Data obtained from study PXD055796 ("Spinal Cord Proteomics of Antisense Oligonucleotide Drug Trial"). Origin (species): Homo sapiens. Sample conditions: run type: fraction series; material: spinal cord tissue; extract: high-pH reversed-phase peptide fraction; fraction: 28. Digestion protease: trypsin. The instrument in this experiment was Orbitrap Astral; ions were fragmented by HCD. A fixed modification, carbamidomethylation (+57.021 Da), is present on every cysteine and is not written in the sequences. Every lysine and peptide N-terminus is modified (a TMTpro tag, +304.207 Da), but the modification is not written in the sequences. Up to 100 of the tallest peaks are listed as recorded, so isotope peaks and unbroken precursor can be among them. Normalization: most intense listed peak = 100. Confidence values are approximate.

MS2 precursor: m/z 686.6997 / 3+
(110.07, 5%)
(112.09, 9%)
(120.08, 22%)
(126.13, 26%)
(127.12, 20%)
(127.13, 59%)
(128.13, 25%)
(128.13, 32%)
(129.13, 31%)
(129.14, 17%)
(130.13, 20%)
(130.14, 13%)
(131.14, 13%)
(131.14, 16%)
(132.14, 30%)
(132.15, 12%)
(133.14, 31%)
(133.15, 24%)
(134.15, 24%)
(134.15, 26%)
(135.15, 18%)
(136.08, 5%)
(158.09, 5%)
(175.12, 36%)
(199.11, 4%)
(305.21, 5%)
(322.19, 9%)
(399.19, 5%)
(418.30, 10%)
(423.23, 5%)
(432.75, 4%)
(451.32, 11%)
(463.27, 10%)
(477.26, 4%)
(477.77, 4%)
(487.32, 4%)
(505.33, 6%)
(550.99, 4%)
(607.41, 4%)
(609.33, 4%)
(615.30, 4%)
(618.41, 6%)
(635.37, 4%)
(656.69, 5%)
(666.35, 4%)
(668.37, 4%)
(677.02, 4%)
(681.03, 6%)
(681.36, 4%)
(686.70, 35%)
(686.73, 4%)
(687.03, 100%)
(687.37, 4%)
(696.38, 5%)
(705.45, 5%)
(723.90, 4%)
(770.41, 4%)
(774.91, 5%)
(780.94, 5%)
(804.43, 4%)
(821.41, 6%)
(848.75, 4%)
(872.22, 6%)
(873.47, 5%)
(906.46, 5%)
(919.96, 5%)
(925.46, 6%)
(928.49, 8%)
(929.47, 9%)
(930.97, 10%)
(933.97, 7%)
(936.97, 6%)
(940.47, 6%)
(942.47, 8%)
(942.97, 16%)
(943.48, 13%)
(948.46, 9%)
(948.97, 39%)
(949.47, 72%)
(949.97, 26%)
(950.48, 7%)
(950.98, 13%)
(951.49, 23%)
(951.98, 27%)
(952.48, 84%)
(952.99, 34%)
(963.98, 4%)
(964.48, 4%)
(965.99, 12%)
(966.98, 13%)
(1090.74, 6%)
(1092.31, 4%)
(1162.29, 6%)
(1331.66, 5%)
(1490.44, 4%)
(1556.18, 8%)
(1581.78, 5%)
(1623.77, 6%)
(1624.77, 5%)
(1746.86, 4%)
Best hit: ISLSPEYVFSVSTFR, carrying a sodium ion in place of a proton (+21.982 Da) at an undetermined site, strong
Species: Homo sapiens; Measured neutral mass: 2057.077 Da
Ion assignments:
| m/z | ion |
|---|---|
| 127.13 | reporter ion |
| 175.12 | y1 |
| 686.70 | p³⁺ |
| 128.13 | reporter ion |
| 133.14 | reporter ion |
| 129.13 | reporter ion |
| 132.14 | reporter ion |
| 126.13 | reporter ion |
| 134.15 | reporter ion |
| 128.13 | reporter ion |
| 134.15 | reporter ion |
| 133.15 | reporter ion |
| 120.08 | immonium F |
| 127.12 | reporter ion |
| 130.13 | reporter ion |
| 135.15 | reporter ion |
| 129.14 | reporter ion |
| 131.14 | reporter ion |
| 131.14 | reporter ion |
| 130.14 | reporter ion |
| 132.15 | reporter ion |
| 418.30 | b1 |
| 112.09 | immonium R-NH3 |
| 322.19 | y2 |
| 681.03 | p-NH3³⁺ |
| 1623.77 | y14-NH3 |
| 618.41 | b3 |
| 925.46 | y8-NH3 |
| 505.33 | b2 |
| 705.45 | b4 |
| 305.21 | tag ion |
| 136.08 | immonium Y |
| 423.23 | y3 |
| 1624.77 | y14-NH3 iso1 |
| 158.09 | y1-NH3 |
| 696.38 | y6 |
| 609.33 | y5 |
| 487.32 | b2-H2O |
| 681.36 | p-NH3³⁺ iso1 |